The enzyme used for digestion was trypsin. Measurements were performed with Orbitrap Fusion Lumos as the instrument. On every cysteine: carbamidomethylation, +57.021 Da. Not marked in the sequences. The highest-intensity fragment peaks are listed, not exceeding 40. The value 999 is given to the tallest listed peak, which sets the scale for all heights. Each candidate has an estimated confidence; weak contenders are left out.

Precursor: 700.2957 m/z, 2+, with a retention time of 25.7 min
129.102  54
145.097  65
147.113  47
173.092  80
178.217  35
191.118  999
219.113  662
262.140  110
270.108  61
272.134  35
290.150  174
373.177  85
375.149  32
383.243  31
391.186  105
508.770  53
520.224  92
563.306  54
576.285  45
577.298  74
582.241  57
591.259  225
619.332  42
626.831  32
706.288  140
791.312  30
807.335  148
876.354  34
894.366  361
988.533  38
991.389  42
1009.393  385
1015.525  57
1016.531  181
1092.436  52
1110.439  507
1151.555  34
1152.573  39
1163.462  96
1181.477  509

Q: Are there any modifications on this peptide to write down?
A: Negative.

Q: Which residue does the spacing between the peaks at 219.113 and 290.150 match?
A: Gap: 71.037 | Match: alanine (A) | Residue mass: 71.037

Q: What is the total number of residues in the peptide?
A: Number of residues: 13.

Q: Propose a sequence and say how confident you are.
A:
  AFATDSTDAEEDK 99%

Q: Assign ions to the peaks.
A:
  129.102 y1-H2O
  145.097 internal-AT-CO
  147.113 y1
  173.092 internal-AT
  191.118 a2
  219.113 b2
  262.140 y2
  290.150 b3
  375.149 internal-ATDS
  391.186 y3
  520.224 y4
  582.241 y11-H2O²⁺
  591.259 y5
  706.288 y6
  791.312 b8-H2O
  807.335 y7
  876.354 y8-H2O
  894.366 y8
  1092.436 y10-H2O
  1110.439 y10
  1163.462 y11-H2O
  1181.477 y11

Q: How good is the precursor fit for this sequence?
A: That is an error of -1.3 ppm, since the calculated m/z is 700.2966.

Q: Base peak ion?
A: Identity of m/z 191.118: a2 - the first 2 residues (AF), charge 1+, minus CO.

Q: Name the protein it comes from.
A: S-arrestin (SAG, P10523), residues 155 to 167.

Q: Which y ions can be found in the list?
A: y1, y2, y3, y4, y5, y6, y7, y8, y10 and y11.